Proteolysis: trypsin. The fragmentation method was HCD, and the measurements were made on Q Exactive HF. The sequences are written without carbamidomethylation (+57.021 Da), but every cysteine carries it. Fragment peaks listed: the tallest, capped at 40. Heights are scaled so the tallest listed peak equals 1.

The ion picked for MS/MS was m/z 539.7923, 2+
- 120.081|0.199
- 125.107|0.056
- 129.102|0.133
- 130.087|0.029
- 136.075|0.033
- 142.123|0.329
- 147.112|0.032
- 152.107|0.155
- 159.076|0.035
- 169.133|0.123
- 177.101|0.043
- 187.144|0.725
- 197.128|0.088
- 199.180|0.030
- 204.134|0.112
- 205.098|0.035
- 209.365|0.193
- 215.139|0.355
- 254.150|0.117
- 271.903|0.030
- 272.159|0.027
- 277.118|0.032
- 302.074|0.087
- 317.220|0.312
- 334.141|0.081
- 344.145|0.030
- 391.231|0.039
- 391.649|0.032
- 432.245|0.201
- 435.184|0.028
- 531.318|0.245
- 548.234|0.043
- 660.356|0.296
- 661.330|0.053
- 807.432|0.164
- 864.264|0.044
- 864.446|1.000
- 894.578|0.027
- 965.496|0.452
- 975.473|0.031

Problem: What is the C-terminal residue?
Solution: K, lysine.

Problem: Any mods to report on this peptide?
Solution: Nope.

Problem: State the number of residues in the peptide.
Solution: Peptide length = 10 residues.

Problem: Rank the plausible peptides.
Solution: LTGFEVDLGK
Estimated confidence: 99%

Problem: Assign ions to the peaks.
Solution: 120.081 [Imm-F], 129.102 [y1-H2O], 130.087 [y1-NH3], 147.112 [y1], 159.076 [int(TG)], 177.101 [int(GF-CO)], 187.144 [a2], 197.128 [b2-H2O], 204.134 [y2], 205.098 [int(GF)], 215.139 [b2], 254.150 [b3-H2O], 272.159 [b3], 277.118 [int(FE)], 317.220 [y3], 334.141 [int(GFE)], 344.145 [int(EVD)], 432.245 [y4], 435.184 [int(TGFE)], 531.318 [y5], 660.356 [y6], 807.432 [y7], 864.446 [y8], 965.496 [y9]